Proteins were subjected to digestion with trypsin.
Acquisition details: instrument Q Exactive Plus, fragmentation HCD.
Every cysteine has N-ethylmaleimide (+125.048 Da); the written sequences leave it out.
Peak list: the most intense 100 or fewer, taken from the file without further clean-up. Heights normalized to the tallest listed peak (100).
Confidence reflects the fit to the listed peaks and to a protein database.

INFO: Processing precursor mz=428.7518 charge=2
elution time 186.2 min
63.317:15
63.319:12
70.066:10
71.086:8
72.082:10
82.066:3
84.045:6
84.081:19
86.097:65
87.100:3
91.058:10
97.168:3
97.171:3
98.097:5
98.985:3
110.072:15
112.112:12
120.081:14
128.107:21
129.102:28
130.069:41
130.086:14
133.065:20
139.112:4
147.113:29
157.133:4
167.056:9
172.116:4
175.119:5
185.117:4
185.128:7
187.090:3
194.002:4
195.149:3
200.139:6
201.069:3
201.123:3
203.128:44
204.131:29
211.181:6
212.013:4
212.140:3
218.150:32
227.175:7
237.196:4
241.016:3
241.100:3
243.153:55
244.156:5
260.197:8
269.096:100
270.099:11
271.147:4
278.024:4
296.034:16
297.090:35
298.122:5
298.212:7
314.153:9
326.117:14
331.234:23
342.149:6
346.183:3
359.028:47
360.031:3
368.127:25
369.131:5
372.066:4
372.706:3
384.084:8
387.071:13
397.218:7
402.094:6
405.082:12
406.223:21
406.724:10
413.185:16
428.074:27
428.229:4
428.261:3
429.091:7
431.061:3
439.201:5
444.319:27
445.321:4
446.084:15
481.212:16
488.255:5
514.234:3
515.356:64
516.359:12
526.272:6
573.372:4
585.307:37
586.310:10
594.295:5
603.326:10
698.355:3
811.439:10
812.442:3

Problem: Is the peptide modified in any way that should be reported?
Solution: No modifications to list.

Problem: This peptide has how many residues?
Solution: 7 residues long.

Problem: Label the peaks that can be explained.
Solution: y1 +K = 147.113, y2 +A = 218.150, y3 +L = 331.234, y4 +L = 444.319, y5 +A = 515.356, b2 +CL = 342.149, b3 +A = 413.185, b4 +L = 526.272, y1-H2O = 129.102, y1-NH3 = 130.086, y2-H2O = 200.139, y2-NH3 = 201.123, a1 = 201.069, a2 = 314.153, int LAL = 298.212, immonium K-NH3 = 84.081, immonium L/I = 86.097, immonium L/I M+1 = 87.100, y4 M+1 = 445.321, y5 M+1 = 516.359

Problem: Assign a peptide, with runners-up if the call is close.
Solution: CLALLAK
Assignment confidence: strong, 95%

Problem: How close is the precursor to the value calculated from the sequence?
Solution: Calc. m/z 428.7517, error +0.3 ppm.

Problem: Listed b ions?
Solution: b2, b3 and b4.

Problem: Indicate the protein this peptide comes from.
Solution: Protein mini spindles (msps, Q9VEZ3), residues 343 to 349 (not unique: other genes encoding it, 2).

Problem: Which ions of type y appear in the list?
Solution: y1, y2, y3, y4 and y5.